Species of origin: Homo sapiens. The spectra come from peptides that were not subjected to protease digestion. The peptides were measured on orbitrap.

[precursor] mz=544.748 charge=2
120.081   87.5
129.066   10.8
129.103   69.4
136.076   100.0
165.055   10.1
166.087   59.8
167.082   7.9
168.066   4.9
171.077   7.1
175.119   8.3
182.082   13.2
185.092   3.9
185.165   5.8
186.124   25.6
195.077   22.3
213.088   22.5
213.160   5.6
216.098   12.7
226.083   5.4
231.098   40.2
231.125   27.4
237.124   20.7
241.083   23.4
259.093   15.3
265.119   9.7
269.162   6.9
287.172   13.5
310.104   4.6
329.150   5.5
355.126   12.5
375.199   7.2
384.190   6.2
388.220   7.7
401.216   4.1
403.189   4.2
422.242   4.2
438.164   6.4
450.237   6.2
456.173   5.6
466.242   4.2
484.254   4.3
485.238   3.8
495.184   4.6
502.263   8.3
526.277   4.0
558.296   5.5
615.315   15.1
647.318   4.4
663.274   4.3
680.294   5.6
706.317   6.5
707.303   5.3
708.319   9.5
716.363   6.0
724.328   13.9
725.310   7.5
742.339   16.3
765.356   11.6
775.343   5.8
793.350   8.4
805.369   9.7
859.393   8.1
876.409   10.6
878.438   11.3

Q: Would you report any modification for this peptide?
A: Nope.

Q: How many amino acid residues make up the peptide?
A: 9 residues in total.

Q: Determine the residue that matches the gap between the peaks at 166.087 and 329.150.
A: The distance between the peaks is 163.063, which fits the residue mass of tyrosine (Y), 163.063.

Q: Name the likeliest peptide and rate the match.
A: EENTGKTYF (prob. 99%)

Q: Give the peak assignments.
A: 166.087 -> y_1 | 329.150 -> y_2 | 558.296 -> y_4 | 615.315 -> y_5 | 716.363 -> y_6 | 259.093 -> b_2 | 241.083 -> b_2-18 | 355.126 -> b_3-18 | 456.173 -> b_4-18 | 742.339 -> b_7-18 | 231.098 -> a_2 | 186.124 -> internal-GK | 216.098 -> internal-NT | 237.124 -> internal-TY-28 | 265.119 -> internal-TY | 269.162 -> internal-TGK-18 | 287.172 -> internal-TGK | 388.220 -> internal-TGKT | 401.216 -> internal-NTGK | 450.237 -> internal-GKTY | 120.081 -> immonium F | 136.076 -> immonium Y

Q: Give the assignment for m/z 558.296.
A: mz=558.296; ion=y_4; description=the last 4 residues (KTYF), charge 1+

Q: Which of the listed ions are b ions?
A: b2.

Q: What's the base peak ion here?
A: m/z 136.076 is immonium Y: the immonium ion of tyrosine.